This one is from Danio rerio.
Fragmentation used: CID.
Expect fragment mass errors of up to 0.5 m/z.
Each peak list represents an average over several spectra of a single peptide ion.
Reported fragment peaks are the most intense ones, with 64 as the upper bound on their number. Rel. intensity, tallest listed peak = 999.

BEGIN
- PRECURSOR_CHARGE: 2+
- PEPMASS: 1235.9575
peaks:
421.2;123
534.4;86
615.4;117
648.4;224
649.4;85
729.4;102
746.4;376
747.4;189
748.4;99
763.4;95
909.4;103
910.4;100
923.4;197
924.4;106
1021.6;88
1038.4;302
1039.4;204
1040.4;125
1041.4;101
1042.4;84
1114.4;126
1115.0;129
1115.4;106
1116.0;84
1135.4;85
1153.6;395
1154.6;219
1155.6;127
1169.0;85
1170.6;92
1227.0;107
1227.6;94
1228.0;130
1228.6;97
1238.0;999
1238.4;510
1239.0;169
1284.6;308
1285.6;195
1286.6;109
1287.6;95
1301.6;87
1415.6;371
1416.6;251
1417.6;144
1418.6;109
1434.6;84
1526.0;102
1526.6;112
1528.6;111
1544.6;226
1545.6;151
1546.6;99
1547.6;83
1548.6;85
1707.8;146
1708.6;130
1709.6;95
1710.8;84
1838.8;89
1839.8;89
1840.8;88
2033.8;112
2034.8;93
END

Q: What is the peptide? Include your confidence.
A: ENFGGQMYEMMDDC[Carbamidomethyl]DNIMDR (very high, 99%)

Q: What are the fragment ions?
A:
- y3, 421.2
- y4, 534.4
- b6-H2O, 615.4
- y5, 648.4
- y5 13C, 649.4
- b7-H2O, 746.4
- y6, 763.4
- b8-H2O, 909.4
- y7, 923.4
- y7 13C, 924.4
- y8, 1038.4
- y18++, 1114.4
- y9-H2O, 1135.4
- y9, 1153.6
- y9 13C, 1154.6
- b10-NH3, 1170.6
- p-H2O++, 1227.0
- y10, 1284.6
- y10 13C, 1285.6
- b11-NH3, 1301.6
- y11, 1415.6
- y12-H2O, 1526.6
- y12, 1544.6
- y12 13C, 1545.6
- y13, 1707.8
- y14, 1838.8
- y14 13C, 1839.8
- b17-NH3, 2033.8
- b17-NH3 13C, 2034.8